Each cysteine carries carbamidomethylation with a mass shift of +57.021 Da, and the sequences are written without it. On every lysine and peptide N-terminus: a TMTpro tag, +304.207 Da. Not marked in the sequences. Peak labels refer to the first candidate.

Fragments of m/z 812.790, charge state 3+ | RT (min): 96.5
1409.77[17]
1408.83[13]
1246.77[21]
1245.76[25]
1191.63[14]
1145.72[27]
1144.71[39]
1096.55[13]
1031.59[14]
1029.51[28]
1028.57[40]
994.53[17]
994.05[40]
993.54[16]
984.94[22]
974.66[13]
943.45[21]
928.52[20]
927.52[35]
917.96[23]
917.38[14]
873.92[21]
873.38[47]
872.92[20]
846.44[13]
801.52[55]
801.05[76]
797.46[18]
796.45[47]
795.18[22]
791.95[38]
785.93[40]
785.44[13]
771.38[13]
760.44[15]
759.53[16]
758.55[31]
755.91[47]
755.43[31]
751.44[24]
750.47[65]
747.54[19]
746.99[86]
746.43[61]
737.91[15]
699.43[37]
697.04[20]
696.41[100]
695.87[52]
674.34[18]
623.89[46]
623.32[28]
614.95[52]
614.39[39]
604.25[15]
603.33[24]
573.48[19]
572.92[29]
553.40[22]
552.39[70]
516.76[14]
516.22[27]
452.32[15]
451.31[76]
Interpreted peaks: 451.31 is y1, 452.32 is y1 isotope, 552.39 is y2, 553.40 is y2 isotope, 572.92 is b8^2, 614.39 is b9-H2O^2, 623.32 is b9^2, 695.87 is b10-H2O^2, 699.43 is y3, 746.43 is b11-H2O^2, 755.91 is b11^2, 758.55 is b4, 759.53 is b4 isotope, 796.45 is y11^2, 927.52 is y5, 928.52 is y5 isotope, 974.66 is b6, 993.54 is b15^2, 1028.57 is y6, 1029.51 is y6 isotope, 1031.59 is b7, 1144.71 is b8, 1145.72 is b8 isotope, 1191.63 is y7, 1245.76 is b9, 1246.77 is b9 isotope, 1408.83 is b10
Top hit: ILQVSEGLTYTLDM[Oxidation]TK (0.99)
Modified residues: oxidation on M14
Elemental formula: C96[13C]14H184N20[15N]4O34S
Protein: 5'-nucleotidase (KY5_3801c, A0A291QAT5)
Protein positions: 514-529

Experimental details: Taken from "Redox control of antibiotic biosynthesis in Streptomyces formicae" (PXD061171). Source species: Streptomyces formicae. The protease used was trypsin. Fragment spectra were generated by CID and measured on Orbitrap Eclipse. Expect fragment mass errors of up to 0.5 m/z.